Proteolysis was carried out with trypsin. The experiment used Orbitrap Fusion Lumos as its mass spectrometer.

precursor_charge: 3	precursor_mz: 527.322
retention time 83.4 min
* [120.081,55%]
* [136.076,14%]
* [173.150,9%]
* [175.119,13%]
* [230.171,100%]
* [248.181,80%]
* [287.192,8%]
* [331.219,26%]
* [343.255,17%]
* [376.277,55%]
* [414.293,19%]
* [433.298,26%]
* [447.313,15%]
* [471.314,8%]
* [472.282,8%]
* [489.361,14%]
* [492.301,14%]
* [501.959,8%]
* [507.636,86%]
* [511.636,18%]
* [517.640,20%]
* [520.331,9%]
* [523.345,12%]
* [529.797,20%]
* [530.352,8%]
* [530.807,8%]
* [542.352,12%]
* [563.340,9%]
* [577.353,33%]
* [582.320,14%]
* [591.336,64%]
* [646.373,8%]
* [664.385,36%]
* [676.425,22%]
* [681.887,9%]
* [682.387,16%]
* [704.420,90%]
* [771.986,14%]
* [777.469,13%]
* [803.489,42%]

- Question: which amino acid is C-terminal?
  Residue: lysine (K).

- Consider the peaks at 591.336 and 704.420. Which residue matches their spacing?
  Gap of 113.084 observed, consistent with residue mass 113.084 for leucine or isoleucine (L/I).

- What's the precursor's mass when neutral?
  That works out to 1578.944 Da: (m/z − 1.00728) × 3.

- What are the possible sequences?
  [TMT6plex]-TPYIVLSGSGK[TMT6plex] (high, 99%)

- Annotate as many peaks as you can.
  136.076: imm. Y, 230.171: whole tag, 331.219: b1+, 376.277: y1+, 433.298: y2+, 520.331: y3+, 563.340: a3+, 577.353: y4+, 591.336: b3+, 646.373: y5-H2O+, 664.385: y5+, 676.425: a4+, 704.420: b4+, 777.469: y6+, 803.489: b5+

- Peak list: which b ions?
  b1, b3, b4 and b5.

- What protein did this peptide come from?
  U4/U6.U5 tri-snRNP-associated protein 1 (Sart1, Q9Z315), residues 787 to 797.

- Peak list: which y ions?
  y1, y2, y3, y4, y5 and y6.

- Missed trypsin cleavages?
  Zero.